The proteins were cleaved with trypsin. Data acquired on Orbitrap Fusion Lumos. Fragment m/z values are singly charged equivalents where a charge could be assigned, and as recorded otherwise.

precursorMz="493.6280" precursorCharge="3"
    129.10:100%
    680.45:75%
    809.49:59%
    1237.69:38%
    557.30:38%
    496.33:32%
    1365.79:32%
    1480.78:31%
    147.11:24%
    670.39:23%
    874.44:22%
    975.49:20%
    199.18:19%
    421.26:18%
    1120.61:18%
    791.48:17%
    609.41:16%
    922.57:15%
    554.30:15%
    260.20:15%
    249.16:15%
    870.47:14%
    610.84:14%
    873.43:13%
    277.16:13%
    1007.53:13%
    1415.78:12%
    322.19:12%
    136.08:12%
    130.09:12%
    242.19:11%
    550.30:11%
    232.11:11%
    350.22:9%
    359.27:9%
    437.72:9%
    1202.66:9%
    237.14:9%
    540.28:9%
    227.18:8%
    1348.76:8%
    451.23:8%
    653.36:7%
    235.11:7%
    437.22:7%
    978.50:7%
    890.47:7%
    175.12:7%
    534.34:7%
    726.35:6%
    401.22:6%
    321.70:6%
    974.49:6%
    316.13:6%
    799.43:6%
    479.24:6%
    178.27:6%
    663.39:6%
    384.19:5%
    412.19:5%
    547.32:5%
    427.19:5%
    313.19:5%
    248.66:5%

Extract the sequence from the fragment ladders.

Precursor at m/z 493.6280 and 3+, hence neutral mass 1477.862 Da.

Start at 19.018 (water plus a proton) and follow the y series from the C-terminus:
y1 147.11: +128.09 = K
y2 260.20: +113.09 = L/I
y3 359.27: +99.07 = V
y4 496.33: +137.06 = H
y5 609.41: +113.08 = L/I
y6 680.45: +71.04 = A
y7 809.49: +129.04 = E
y8 922.57: +113.08 = L/I
y 1237.69: +315.12 = possibly E + W (order not shown)
y 1365.79: +128.10 = K
How far from the last y ion to MH+? 113.08 = L/I

The b series goes from the N-terminus, and its starting value is a proton (1.007):
b2 242.19: +241.18 = possibly K + L/I (order not shown)
b 557.30: +315.11 = possibly E + W (order not shown)
b 670.39: +113.09 = L/I
b 799.43: +129.04 = E
b 870.47: +71.04 = A
b 1120.61: +250.14 = possibly H + L/I (order not shown)
Subtracting water and the last b ion from MH+: 340.25 = residues not identified by this step

Partial sequence: LK<gap 315.11>LEALHVLK. Any L could be I.

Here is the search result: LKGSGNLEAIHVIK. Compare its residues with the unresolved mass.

GSGN weighs 315.118, for the gap of 315.11.
Total: 1477.862 Da calculated, 1477.862 Da from the precursor.

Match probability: 0.99
Peak identities:
y1: 147.11
y2: 260.20
y3: 359.27
y4: 496.33
y4++: 248.66
y5: 609.41
y6: 680.45
y7: 809.49
y8: 922.57
y12: 1237.69
y13: 1365.79
b2: 242.19
b6: 557.30
b7: 670.39
b8: 799.43
b9: 870.47
b11: 1120.61
y1-H2O: 129.10
y1-NH3: 130.09
y7-H2O: 791.48
y12-NH3++: 610.84
y13-NH3: 1348.76
b6-NH3: 540.28
b7-NH3: 653.36
b12-NH3: 1202.66
int(HV): 237.14
int(GSGN): 316.13
int(AIH): 322.19
int(IHV): 350.22
int(AIHV): 421.26
int(EAIH): 451.23